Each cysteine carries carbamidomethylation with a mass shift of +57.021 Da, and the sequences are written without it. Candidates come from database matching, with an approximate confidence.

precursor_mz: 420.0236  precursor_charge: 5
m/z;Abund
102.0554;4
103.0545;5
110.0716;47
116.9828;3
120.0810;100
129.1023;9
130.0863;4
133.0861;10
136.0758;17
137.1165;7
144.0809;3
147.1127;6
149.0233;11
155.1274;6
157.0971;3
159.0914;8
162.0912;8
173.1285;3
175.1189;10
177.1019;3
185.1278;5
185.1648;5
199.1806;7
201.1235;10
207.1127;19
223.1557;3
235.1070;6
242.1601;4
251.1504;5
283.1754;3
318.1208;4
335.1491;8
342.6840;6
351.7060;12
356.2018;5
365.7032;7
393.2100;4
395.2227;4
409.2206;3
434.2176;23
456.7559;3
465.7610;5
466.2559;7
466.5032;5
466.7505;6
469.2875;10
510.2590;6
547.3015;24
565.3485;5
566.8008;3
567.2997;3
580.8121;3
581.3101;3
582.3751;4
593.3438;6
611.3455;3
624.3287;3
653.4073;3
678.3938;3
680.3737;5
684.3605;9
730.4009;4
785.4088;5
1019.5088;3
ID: FSPERPLHLSFTHLVCR
Conf.: confident, 99%
Could also be: none found
Explained intensity: 59%; Bonds covered: 9 of 16; Protein: Prolyl 3-hydroxylase 3 (P3H3, Q8IVL6); Location: 550-566; Taxon: Homo sapiens; Precursor neutral mass: 2095.082 Da
Marked peaks:
* 102.0554 = imm. E
* 110.0716 = imm. H
* 120.0810 = imm. F
* 173.1285 = int(LS-28)
* 175.1189 = y1
* 201.1235 = int(LS)
* 207.1127 = a2
* 223.1557 = int(LH-28)
* 235.1070 = b2
* 251.1504 = int(LH)
* 318.1208 = y2-17
* 335.1491 = y2
* 342.6840 = y5^2
* 393.2100 = y6^2
* 434.2176 = y3
* 510.2590 = y8^2
* 547.3015 = y4
* 566.8008 = y9^2
* 567.2997 = y9^2 13C
* 593.3438 = int(PERPL)
* 684.3605 = y5
* 730.4009 = int(PERPLH)
* 785.4088 = y6
* 1019.5088 = y8

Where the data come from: This one is from Homo sapiens. The sample: material: breast tumour tissue (FFPE) spiked with super-SILAC mix. Fragmentation type: HCD.